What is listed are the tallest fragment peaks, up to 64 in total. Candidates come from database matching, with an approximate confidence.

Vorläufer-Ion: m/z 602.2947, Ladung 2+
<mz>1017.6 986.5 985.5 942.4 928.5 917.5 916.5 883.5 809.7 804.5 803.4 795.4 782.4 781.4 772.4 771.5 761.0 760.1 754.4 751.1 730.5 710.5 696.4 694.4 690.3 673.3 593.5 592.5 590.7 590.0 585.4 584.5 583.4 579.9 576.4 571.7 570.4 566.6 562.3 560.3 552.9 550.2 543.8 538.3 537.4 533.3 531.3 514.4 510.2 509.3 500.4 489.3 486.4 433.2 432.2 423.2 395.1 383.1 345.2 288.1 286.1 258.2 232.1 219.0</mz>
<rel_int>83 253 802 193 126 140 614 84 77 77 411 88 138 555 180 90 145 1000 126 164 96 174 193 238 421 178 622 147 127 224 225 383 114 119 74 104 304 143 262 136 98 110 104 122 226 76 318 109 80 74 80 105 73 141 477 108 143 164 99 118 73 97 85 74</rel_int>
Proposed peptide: AM[Oxidation]GFSYVSIGR
Posterior probability: 0.99
Close rivals: none
Mods: oxidation on M2 | Chemical formula: C53H82N14O16S | Theoretical neutral mass: 1202.5754 Da | Mass error: -0.5 ppm | Share of listed intensity explained: 38% | Bonds covered: 8 of 10 | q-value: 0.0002 | Order taken from the database: A1-M2, G10-R11
Fragment assignments: 232.1 [y2 +GR], 345.2 [y3 +I], 432.2 [y4 +S], 531.3 [y5 +V], 694.4 [y6 +Y], 781.4 [y7 +S], 928.5 [y8 +F], 985.5 [y9 +G], 219.0 [b2 +AM[Oxidation]], 423.2 [b4 +GF], 510.2 [b5 +S], 673.3 [b6 +Y], 772.4 [b7 +V], 258.2 [b3-H2O], 754.4 [b7-H2O], 395.1 [a4], 593.5 [parent-H2O(2+)], 433.2 [y4 M+1], 782.4 [y7 M+1], 986.5 [y9 M+1]

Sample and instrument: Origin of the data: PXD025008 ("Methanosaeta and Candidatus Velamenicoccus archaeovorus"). Experimental condition: run type: fraction series; organism: Methanosaeta and Candidatus Velamenicoccus archaeovorus (enrichment culture); material: cells; medium: methanogenic medium with limonene as carbon source; extract: 10 000 S pellet (10kS cells); fraction: gel slice 01. Peptides were generated by digestion with trypsin. The instrument was LTQ Orbitrap Velos, and the fragmentation method was CID. Fragments were measured at unit resolution, so match them within 0.5 m/z.